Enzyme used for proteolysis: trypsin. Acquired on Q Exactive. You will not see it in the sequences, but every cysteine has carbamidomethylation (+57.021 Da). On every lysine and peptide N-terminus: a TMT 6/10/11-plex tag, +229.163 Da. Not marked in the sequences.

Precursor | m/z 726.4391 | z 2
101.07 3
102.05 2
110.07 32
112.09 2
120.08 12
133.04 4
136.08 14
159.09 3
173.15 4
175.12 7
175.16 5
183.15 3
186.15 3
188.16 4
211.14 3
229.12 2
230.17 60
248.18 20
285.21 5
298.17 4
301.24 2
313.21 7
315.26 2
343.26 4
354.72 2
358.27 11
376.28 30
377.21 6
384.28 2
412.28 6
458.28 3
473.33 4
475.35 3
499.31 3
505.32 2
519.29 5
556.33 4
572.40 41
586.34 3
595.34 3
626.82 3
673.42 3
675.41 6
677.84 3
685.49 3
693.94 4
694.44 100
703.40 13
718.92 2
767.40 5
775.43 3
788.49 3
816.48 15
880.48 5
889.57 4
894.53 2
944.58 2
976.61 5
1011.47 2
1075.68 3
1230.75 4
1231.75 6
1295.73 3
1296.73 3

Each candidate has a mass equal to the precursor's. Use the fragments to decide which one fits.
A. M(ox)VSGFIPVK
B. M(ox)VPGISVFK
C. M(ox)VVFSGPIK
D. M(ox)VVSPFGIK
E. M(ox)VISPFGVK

Choice A (M(ox)VSGFIPVK).

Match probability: 99%
Peak identities: imm(F) = 120.08 | whole tag = 230.17 | y1-H2O+ = 358.27 | y1+ = 376.28 | b1+ = 377.21 | b2-CH4SO+ = 412.28 | y2+ = 475.35 | b3-CH4SO+ = 499.31 | b4-CH4SO+ = 556.33 | y3+ = 572.40 | y4+ = 685.49 | precursor-CH4SO++ = 694.44 | b5-CH4SO+ = 703.40 | b5+ = 767.40 | b6-CH4SO+ = 816.48 | b6+ = 880.48 | y6+ = 889.57 | y7+ = 976.61 | y8+ = 1075.68